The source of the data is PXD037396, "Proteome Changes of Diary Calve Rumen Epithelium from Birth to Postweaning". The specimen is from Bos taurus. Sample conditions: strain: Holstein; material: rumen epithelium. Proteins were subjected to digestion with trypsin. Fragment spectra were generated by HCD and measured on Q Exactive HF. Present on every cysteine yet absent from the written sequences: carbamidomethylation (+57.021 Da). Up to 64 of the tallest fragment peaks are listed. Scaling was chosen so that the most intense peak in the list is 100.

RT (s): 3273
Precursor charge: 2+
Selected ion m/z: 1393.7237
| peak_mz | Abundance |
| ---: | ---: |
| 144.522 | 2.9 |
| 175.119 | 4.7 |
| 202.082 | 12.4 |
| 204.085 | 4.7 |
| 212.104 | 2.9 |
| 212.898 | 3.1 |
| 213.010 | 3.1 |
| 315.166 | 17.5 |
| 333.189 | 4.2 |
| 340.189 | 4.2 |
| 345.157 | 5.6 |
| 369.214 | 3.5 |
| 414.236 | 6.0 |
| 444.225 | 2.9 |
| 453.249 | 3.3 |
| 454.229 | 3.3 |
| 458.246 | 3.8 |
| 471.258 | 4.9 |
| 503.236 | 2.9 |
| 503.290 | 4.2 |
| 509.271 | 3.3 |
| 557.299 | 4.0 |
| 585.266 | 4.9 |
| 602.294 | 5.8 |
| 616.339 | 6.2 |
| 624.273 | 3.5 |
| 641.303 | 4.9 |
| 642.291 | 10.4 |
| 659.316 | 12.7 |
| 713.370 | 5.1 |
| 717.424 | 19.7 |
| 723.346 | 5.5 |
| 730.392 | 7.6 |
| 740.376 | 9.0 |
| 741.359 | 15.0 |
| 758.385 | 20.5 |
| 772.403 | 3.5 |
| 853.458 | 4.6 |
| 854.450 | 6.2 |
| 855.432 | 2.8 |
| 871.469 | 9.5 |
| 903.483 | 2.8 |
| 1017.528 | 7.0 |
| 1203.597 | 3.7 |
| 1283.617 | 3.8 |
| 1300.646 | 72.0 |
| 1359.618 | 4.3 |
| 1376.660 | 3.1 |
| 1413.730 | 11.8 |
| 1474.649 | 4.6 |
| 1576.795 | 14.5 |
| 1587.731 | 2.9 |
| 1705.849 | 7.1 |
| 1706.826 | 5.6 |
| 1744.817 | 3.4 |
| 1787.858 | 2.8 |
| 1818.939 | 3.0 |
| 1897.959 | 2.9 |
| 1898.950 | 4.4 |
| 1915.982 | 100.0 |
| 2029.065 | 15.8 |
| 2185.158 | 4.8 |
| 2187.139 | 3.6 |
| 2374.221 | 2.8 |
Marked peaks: 175.119 -> y1, 202.082 -> b2, 315.166 -> b3, 333.189 -> y3, 340.189 -> internal PLE, 345.157 -> internal VGMG, 414.236 -> b4, 453.249 -> b5-H2O, 454.229 -> b5-NH3, 471.258 -> b5, 503.290 -> y5, 585.266 -> b6-NH3, 602.294 -> b6, 641.303 -> b7-H2O, 642.291 -> b7-NH3, 659.316 -> b7, 717.424 -> y7, 730.392 -> a8, 740.376 -> b8-H2O, 741.359 -> b8-NH3, 758.385 -> b8, 853.458 -> b9-H2O, 854.450 -> b9-NH3, 871.469 -> b9, 903.483 -> y9, 1017.528 -> y10, 1203.597 -> y12, 1283.617 -> y13-NH3, 1300.646 -> y13, 1413.730 -> y14, 1576.795 -> y15, 1705.849 -> y16, 1818.939 -> y17, 1897.959 -> y18-H2O, 1898.950 -> y18-NH3, 1915.982 -> y18, 2029.065 -> y19, 2185.158 -> y21
ID: SNLVGMGVIPLEYLPGENADTLGLTGR 99%
Molecular formula: C122H200N32O40S; Calculated mass: 2785.4320 Da; Precursor error: +0.3 ppm; Intensity explained: 82%; Measured neutral mass: 2785.433 Da; Order taken from the database: S1-N2, G16-E17, A19-D20, T21-L22, G23-L24, T25-G26